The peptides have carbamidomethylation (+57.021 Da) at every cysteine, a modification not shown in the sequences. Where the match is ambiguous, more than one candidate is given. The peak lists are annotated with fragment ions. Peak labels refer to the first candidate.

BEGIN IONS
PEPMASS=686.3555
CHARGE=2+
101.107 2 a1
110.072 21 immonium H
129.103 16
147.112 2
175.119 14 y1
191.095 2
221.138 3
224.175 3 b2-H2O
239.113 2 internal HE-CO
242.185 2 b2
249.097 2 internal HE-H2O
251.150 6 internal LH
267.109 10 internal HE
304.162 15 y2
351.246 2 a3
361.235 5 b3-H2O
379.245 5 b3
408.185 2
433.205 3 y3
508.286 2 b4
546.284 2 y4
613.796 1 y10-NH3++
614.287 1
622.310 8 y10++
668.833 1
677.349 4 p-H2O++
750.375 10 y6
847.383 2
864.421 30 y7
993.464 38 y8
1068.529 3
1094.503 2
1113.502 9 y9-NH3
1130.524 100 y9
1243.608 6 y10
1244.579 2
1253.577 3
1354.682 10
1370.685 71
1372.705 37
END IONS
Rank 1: KLHENGFIEER 0.99
Modified residues: none
Elemental formula: C60H94N18O19
Monoisotopic mass: 1370.6943 Da
Matched intensity: 66%
Backbone bonds with an ion: 9 of 10
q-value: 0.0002
From protein: Methionine--tRNA ligase (metG, A0ABY3Z3T8)
Organism: Streptomyces rimosus
Order not fixed by the main ion series: G6-F7

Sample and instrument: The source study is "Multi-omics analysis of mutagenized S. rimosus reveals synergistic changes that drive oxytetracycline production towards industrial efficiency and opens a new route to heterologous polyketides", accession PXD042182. The biological source of the sample is Streptomyces rimosus subsp. rimosus. The sample: material: cells. The digestion used trypsin. The experiment used Q Exactive HF as its mass spectrometer. Where isotope peaks gave a fragment's charge, it was converted to its singly charged m/z.